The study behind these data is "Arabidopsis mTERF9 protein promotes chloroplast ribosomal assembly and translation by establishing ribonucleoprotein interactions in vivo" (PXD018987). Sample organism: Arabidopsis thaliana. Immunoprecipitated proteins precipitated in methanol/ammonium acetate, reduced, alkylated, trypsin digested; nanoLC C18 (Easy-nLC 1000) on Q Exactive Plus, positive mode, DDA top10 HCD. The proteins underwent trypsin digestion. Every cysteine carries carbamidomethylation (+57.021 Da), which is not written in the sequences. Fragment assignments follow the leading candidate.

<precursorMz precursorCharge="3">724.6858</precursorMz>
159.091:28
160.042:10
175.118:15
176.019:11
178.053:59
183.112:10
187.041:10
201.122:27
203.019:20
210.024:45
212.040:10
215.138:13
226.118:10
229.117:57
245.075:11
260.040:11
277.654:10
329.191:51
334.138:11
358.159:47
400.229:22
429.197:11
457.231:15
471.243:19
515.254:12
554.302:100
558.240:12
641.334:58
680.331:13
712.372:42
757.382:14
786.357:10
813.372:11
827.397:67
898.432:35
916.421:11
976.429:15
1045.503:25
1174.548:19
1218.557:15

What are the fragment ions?
y1 175.118
y3 329.191
y5 554.302
y5^2+ 277.654
y6 641.334
y7 712.372
y8 827.397
y9 898.432
y10 1045.503
y11 1174.548
b2 229.117
b3 358.159
b4 471.243
a2 201.122
int PQ 226.118
int DE 245.075
int FAD 334.138
int VEEA 429.197

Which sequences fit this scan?
IDELVEEAVEFADASPQPGR (confidence 99%)

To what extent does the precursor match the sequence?
theoretical_mz=724.6867; error=-1.2 ppm.

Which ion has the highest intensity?
The peak at m/z 554.302 belongs to y5, i.e. the last 5 residues (PQPGR), charge 1+.

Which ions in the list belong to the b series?
b2, b3 and b4.

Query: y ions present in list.
y1, y3, y5, y6, y7, y8, y9, y10 and y11.